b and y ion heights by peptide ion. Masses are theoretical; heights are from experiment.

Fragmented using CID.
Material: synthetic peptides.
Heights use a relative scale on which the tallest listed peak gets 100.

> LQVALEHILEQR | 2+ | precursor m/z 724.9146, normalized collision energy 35
242.150	21	b2
303.178	36	y2
341.218	14	b3
396.224	1	b7++
398.227	3	y6++
412.255	12	b4
432.220	27	y3
509.308	2	b9++
519.291	3	y8++
525.340	7	b5
545.304	54	y4
554.809	35	y9++
604.343	79	y10++
637.859	4	b11++
654.382	12	b6
658.388	37	y5
668.373	15	y11++
791.441	25	b7
795.447	100	y6
904.525	54	b8
924.490	83	y7
1017.609	35	b9
1037.574	59	y8
1108.611	68	y9
1146.652	46	b10
1207.679	52	y10
1274.710	9	b11
1335.738	1	y11

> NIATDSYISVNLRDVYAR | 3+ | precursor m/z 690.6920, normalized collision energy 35
205.113	1	y3++
228.134	3	b2
246.156	1	y2
299.171	1	b3
312.161	1	y5++
390.212	1	y6++
400.219	1	b4
409.219	1	y3
503.775	1	y8++
508.288	1	y4
515.246	1	b5
553.309	1	y9++
596.825	1	y10++
602.278	1	b6
623.315	1	y5
653.367	3	y11++
724.381	1	b13++
734.899	2	y12++
765.341	1	b7
778.415	2	y13++
781.894	1	b14++
831.428	1	b15++
835.928	6	y14++
878.425	1	b8
886.452	20	y15++
892.500	1	y7
921.971	100	y16++
948.479	1	b17++
965.457	1	b9
978.513	1	y17++
1006.543	1	y8
1064.526	1	b10
1105.611	1	y9
1178.569	1	b11
1192.643	1	y10
1291.653	1	b12

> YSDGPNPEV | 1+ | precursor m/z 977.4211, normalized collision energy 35
344.182	36	y3
366.130	4	b3
423.151	4	b4
458.225	3	y4
520.204	4	b5
555.277	23	y5
612.299	32	y6
634.247	100	b6
727.326	47	y7
731.299	9	b7
814.358	10	y8
860.342	86	b8

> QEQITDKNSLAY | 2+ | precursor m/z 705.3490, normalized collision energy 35
253.118	21	y2
258.108	6	b2
348.190	1	y6++
366.202	3	y3
386.167	15	b3
422.214	1	b7++
453.234	4	y4
456.227	1	y8++
479.235	2	b8++
499.251	21	b4
522.751	7	b9++
567.277	4	y5
576.798	4	y10++
579.293	20	b10++
600.299	29	b5
614.812	100	b11++
641.320	5	y11++
695.372	15	y6
715.326	12	b6
810.399	15	y7
843.421	8	b7
911.447	42	y8
957.464	4	b8
1024.531	13	y9
1044.496	7	b9
1152.589	8	y10
1157.580	30	b10
1228.617	4	b11
1281.632	1	y11

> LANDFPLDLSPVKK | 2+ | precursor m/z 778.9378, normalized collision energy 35
275.208	2	y2
299.171	2	b3
374.276	1	y3
414.198	9	b4
450.282	1	y8++
471.329	11	y4
498.808	4	y9++
558.361	11	y5
561.267	11	b5
572.342	13	y10++
629.856	4	y11++
658.320	2	b6
671.445	27	y6
686.877	26	y12++
722.396	13	y13++
771.404	2	b7
786.472	4	y7
886.430	10	b8
899.556	5	y8
996.609	100	y9
999.515	5	b9
1086.547	4	b10
1143.677	26	y10
1183.599	1	b11
1258.704	5	y11
1282.668	2	b12
1372.747	3	y12
1410.763	4	b13
1443.784	1	y13

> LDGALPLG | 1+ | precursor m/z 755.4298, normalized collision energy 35
286.140	90	b3
286.176	90	y3
357.177	42	b4
399.260	16	y4
470.261	100	b5
470.297	100	y5
527.319	2	y6
567.314	8	b6
642.346	5	y7
680.398	60	b7

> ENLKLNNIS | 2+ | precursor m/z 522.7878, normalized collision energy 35
219.134	1	y2
243.140	1	b4++
244.093	1	b2
333.177	2	y3
357.177	2	b3
401.245	1	y7++
413.725	13	b7++
447.220	46	y4
470.267	100	b8++
485.272	2	b4
560.304	2	y5
598.356	1	b5
688.399	4	y6
712.399	2	b6
801.483	2	y7
826.442	18	b7
915.526	1	y8
939.526	1	b8

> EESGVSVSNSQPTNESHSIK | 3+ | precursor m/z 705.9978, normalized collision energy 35
242.648	1	y4++
259.092	1	b2
260.197	1	y2
286.164	1	y5++
346.124	1	b3
347.229	1	y3
403.146	1	b4
407.706	1	y7++
458.230	1	y8++
484.288	15	y4
502.214	2	b5
506.757	5	y9++
571.320	4	y5
589.246	1	b6
614.302	3	y11++
671.323	9	y12++
688.315	14	b7
714.839	16	y13++
764.374	16	y14++
775.347	1	b8
807.890	100	y15++
814.405	1	y7
857.424	5	y16++
885.935	3	y17++
889.390	1	b9
915.453	1	y8
928.898	1	b18++
929.451	15	y18++
976.422	1	b10
985.440	1	b19++
993.972	1	y19++
1012.506	5	y9
1104.480	1	b11
1140.564	1	y10
1201.533	1	b12
1227.596	1	y11

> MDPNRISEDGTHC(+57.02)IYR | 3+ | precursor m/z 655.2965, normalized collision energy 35
226.137	1	y3++
247.075	4	b2
306.152	1	y4++
338.182	6	y2
344.127	1	b3
364.181	1	b6++
374.682	39	y5++
407.697	1	b7++
425.205	7	y6++
451.266	13	y3
453.716	78	y7++
458.170	4	b4
472.219	5	b8++
511.230	33	y8++
558.243	6	b10++
608.767	6	b11++
611.297	62	y4
614.271	17	b5
619.267	18	y10++
675.809	5	y11++
677.296	10	b12++
727.356	4	b6
748.356	22	y5
757.312	11	b13++
810.881	8	y13++
813.854	13	b14++
814.388	6	b7
849.404	5	y6
859.407	100	y14++
895.385	9	b15++
906.425	8	y7
916.921	12	y15++
943.430	14	b8
1021.452	5	y8
1058.457	38	b9
1115.479	4	b10
1150.495	1	y9
1216.526	7	b11
1237.527	1	y10

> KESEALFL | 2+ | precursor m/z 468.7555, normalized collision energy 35
132.102	1	y1
258.145	1	b2
273.132	1	b5++
279.170	64	y2
329.674	1	b6++
345.177	1	b3
392.254	6	y3
403.208	39	b7++
474.219	4	b4
545.257	9	b5
592.334	1	y5
658.341	93	b6
679.366	2	y6
805.409	100	b7
808.409	1	y7

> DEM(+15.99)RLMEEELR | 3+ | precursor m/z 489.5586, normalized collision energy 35
175.119	22	y1
209.126	2	y3++
245.077	14	b2
273.648	2	y4++
274.610	5	b4++
288.203	23	y2
331.152	17	b5++
338.169	7	y5++
392.112	5	b3
396.673	59	b6++
403.689	11	y6++
417.246	25	y3
460.231	9	y7++
461.194	55	b7++
525.715	14	b8++
538.282	23	y8++
546.288	46	y4
548.213	12	b4
590.236	15	b9++
611.800	100	y9++
661.297	23	b5
675.331	73	y5
676.321	29	y10++
792.338	14	b6
806.371	13	y6
919.455	1	y7
921.380	4	b7
1050.423	1	b8
1075.556	1	y8
1179.466	1	b9

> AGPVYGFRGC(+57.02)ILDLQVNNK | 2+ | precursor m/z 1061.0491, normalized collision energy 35
325.187	1	b4
375.199	8	y3
474.267	10	y4
488.250	2	b5
533.250	2	b10++
545.272	1	b6
589.792	1	b11++
602.326	8	y5
637.332	1	y11++
646.334	1	b12++
692.340	1	b7
703.848	4	b13++
715.383	53	y12++
715.410	53	y6
760.390	6	b14++
817.428	5	y14++
830.437	14	y7
848.441	11	b8
873.953	4	b16++
898.959	11	y15++
905.463	5	b9
930.975	9	b17++
943.521	12	y8
948.493	4	y16++
1025.531	7	y18++
1065.493	2	b10
1178.578	17	b11
1216.635	3	y10
1273.657	8	y11
1291.662	30	b12
1406.688	100	b13
1429.758	3	y12
1519.773	29	b14
1576.826	2	y13
1633.848	5	y14
1647.831	29	b15
1746.900	30	b16
1796.911	3	y15
1860.943	8	b17
1895.980	1	y16
1974.985	1	b18
1993.032	1	y17

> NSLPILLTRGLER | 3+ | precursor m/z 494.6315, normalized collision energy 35
152.584	1	y2++
175.119	1	y1
202.082	3	b2
209.126	1	y3++
237.637	1	y4++
304.162	1	y2
315.166	10	b3
366.212	1	y6++
417.246	1	y3
422.754	1	y7++
474.267	5	y4
479.296	1	y8++
504.814	1	b9++
525.303	1	b5
533.324	1	b10++
535.838	1	y9++
584.364	100	y10++
630.368	1	y5
638.387	1	b6
640.906	16	y11++
654.388	1	b12++
684.422	3	y12++
731.416	1	y6
751.471	1	b7
852.519	1	b8